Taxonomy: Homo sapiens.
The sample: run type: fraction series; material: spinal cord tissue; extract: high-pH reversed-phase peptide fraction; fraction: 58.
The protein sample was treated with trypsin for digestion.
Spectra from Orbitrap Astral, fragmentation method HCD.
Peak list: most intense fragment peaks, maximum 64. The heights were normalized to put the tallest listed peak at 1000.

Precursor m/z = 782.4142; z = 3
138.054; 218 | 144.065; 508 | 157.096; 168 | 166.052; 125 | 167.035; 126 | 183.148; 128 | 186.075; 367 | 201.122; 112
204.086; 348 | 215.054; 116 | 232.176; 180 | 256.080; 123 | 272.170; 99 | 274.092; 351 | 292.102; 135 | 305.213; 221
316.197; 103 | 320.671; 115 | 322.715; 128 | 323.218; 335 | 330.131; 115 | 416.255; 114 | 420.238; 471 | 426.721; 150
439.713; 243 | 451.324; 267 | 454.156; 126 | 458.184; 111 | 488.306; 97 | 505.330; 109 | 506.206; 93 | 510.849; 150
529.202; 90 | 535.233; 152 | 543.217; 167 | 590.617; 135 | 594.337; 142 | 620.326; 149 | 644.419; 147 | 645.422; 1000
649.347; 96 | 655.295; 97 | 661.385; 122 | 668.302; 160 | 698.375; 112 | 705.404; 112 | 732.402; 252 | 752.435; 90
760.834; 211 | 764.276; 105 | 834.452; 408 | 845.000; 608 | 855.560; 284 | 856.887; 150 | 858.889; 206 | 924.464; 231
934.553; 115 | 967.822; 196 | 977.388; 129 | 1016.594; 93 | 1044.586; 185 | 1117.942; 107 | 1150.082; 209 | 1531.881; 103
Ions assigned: y1 451.324, y3 645.422, y3 2+ 323.218, y5 855.560, b1 420.238, b3 620.326, b5 834.452, b7 1044.586, a7 1016.594, oxonium HexNAc fragment 138.054, oxonium HexNAc fragment 144.065, oxonium HexNAc-H2O 186.075, oxonium HexNAc 204.086, oxonium NeuAc-H2O 274.092, oxonium NeuAc 292.102, Y0 2+ 845.000, cleaved tag 305.213
Call: (+304.21)-DEAIT(+656.23)PLPPK(+304.21) - good, 90%
Calculated mass: 2344.2282 Da
Error: -3.2 ppm
Intensity explained: 48%
Bond coverage: 5 of 9
Taxon: Homo sapiens
Neutral mass: 2344.221 Da
Order not fixed by the main ion series: E2-A3, I4-T5, P6-L7